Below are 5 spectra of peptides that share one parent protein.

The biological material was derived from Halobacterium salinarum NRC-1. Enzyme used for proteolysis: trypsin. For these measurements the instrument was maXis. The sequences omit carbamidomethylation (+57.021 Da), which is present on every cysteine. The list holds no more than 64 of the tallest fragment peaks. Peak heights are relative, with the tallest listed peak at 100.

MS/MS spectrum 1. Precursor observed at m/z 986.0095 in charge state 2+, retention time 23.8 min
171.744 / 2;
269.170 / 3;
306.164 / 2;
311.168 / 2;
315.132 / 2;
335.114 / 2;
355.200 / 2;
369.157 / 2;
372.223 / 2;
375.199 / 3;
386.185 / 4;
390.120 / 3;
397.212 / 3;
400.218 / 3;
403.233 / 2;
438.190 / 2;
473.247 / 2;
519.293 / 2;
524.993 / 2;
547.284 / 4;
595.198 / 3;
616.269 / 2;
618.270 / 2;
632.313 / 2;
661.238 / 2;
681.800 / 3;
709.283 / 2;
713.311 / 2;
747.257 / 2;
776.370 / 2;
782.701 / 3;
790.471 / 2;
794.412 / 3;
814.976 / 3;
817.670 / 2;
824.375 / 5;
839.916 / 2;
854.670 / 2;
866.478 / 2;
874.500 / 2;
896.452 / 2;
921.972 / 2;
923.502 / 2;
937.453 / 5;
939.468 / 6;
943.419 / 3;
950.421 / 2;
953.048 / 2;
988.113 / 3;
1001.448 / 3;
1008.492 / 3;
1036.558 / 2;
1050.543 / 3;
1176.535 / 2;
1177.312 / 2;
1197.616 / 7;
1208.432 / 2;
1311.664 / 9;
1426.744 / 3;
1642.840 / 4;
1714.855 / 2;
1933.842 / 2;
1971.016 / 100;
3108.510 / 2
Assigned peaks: y7 at 824.375, y8 at 937.453, y9 at 1050.543, y10 at 1197.616, y11 at 1311.664, y14 at 1642.840, y16++ at 921.972, b4 at 400.218, b5 at 547.284, b3-H2O at 311.168, b15-NH3++ at 839.916, a4 at 372.223, a5 at 519.293, precursor at 1971.016
Match: KEAAFINFLLSEFGQEK
Match probability: 99%

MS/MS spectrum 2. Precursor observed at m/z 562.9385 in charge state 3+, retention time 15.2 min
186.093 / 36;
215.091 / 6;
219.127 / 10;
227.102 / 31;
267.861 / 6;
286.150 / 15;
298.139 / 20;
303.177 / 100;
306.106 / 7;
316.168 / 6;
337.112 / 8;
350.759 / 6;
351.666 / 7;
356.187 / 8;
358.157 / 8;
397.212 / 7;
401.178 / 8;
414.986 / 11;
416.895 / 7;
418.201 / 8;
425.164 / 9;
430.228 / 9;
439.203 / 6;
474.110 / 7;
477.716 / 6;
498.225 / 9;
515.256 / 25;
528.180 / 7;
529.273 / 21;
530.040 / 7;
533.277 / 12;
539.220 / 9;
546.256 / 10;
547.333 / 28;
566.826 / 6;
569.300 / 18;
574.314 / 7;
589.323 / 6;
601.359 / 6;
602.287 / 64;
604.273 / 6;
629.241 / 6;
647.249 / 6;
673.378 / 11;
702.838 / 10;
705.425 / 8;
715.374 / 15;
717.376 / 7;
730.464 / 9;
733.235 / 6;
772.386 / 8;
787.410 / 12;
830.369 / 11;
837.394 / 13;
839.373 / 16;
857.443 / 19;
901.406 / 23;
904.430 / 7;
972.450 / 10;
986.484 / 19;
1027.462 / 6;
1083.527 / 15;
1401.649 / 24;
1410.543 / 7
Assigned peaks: y2 at 303.177, y3 at 418.201, y4 at 515.256, y5 at 602.287, y6 at 715.374, y8 at 857.443, y9 at 986.484, y10 at 1083.527, b6 at 604.273, b8 at 830.369, b9 at 901.406, b10 at 972.450, y2-NH3 at 286.150, y3-NH3 at 401.178, y4-NH3 at 498.225, y10-H2O++ at 533.277, int PE at 227.102, int PEA at 298.139
Match: ANVFGDPEAAISPDQR
Match probability: 99%

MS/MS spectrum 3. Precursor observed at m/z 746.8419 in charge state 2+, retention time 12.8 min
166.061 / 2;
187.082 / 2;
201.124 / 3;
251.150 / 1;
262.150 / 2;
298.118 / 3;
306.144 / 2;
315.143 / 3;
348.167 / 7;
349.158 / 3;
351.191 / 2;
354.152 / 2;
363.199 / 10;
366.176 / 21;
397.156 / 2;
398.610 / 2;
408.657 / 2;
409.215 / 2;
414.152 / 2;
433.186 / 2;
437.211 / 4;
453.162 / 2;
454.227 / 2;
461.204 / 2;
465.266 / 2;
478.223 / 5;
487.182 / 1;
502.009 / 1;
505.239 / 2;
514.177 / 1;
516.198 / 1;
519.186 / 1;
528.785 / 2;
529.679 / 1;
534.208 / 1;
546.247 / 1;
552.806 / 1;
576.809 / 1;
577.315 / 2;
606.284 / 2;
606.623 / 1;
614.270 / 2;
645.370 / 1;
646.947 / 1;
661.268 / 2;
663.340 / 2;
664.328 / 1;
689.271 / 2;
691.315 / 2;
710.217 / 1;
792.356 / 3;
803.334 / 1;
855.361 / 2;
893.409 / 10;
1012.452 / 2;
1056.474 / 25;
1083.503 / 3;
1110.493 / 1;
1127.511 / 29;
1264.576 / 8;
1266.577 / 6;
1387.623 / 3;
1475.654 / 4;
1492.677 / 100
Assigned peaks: y2 at 262.150, y3 at 363.199, y4 at 478.223, y5 at 606.284, y6 at 792.356, y7 at 893.409, y8 at 1056.474, y9 at 1127.511, y10 at 1264.576, b3 at 366.176, b4 at 437.211, y4-NH3 at 461.204, y9-NH3 at 1110.493, b3-H2O at 348.167, a2 at 201.124, a4 at 409.215, precursor at 1492.677, int LH at 251.150, int WQ at 315.143
Match: DLHAYTWQDTSR
Match probability: 99%

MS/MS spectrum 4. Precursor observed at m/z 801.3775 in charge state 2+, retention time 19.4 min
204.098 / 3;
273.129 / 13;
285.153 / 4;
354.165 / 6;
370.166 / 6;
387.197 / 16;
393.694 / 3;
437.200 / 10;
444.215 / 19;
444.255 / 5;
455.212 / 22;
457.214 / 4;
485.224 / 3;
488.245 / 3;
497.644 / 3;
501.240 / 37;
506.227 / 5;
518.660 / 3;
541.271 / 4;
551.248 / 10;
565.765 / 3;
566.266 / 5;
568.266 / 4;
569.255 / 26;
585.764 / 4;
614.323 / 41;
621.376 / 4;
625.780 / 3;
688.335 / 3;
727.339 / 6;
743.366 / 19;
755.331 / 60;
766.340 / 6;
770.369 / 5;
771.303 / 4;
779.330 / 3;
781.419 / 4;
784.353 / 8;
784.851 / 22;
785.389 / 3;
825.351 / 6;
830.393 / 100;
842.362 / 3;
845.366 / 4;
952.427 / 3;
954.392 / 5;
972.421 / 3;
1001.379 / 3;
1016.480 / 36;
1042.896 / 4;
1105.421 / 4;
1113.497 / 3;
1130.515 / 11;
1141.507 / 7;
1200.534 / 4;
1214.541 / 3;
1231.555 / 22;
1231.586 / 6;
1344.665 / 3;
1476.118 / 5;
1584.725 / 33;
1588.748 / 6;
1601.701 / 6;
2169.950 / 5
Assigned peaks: y3 at 387.197, y4 at 444.215, y5 at 501.240, y6 at 614.323, y7 at 743.366, y8 at 830.393, y9 at 1016.480, y10 at 1130.515, y10++ at 565.765, y11 at 1231.555, y12 at 1344.665, y3-NH3 at 370.166, y10-NH3 at 1113.497, y11-NH3 at 1214.541, b3-NH3 at 354.165, b4-NH3 at 455.212, b5-H2O at 568.266, b5-NH3 at 569.255, b6-NH3 at 755.331, b7-NH3 at 842.362, b10-NH3 at 1141.507
Match: QEITNWSELGGPDR
Match probability: 99%

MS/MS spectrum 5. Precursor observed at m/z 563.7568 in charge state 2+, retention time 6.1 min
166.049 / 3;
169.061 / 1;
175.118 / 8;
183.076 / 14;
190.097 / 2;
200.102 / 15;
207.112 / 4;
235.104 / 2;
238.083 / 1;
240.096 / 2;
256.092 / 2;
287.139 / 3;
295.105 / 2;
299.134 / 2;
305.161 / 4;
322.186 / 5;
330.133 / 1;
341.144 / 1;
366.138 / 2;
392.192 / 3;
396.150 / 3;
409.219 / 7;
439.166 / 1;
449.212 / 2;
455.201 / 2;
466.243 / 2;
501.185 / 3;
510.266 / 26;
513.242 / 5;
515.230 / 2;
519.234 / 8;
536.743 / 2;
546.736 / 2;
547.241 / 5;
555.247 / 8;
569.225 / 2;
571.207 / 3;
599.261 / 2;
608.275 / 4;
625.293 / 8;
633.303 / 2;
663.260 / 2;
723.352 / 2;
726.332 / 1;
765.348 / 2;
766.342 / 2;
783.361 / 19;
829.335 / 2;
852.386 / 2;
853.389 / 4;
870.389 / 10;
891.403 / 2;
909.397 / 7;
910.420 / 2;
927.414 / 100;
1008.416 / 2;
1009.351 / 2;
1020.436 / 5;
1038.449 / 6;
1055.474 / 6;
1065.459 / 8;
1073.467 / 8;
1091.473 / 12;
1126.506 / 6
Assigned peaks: y1 at 175.118, y2 at 322.186, y3 at 409.219, y4 at 510.266, y5 at 625.293, y6 at 726.332, y7 at 783.361, y8 at 870.389, y9 at 927.414, y10 at 1055.474, b2 at 200.102, y2-NH3 at 305.161, y7-H2O at 765.348, y7-NH3 at 766.342, y8-H2O at 852.386, y9-H2O at 909.397, y9-H2O++ at 455.201, y10-NH3 at 1038.449, y10-H2O++ at 519.234, b2-NH3 at 183.076, b3-NH3 at 240.096, precursor-NH3++ at 555.247, precursor at 1126.506
Match: AQGSGTDTSFR
Match probability: 99%

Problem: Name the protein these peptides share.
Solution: ABC-type transport system periplasmicsubstrate-binding protein (Probable substrate phosphate) (yqgG, Q9HML5).

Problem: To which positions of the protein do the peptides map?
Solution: QEITNWSELGGPDR (215-228), AQGSGTDTSFR (236-246), ANVFGDPEAAISPDQR (247-262), DLHAYTWQDTSR (322-333), KEAAFINFLLSEFGQEK (334-350).

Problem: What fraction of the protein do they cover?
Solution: The covered part amounts to 70 of 379 residues (18%).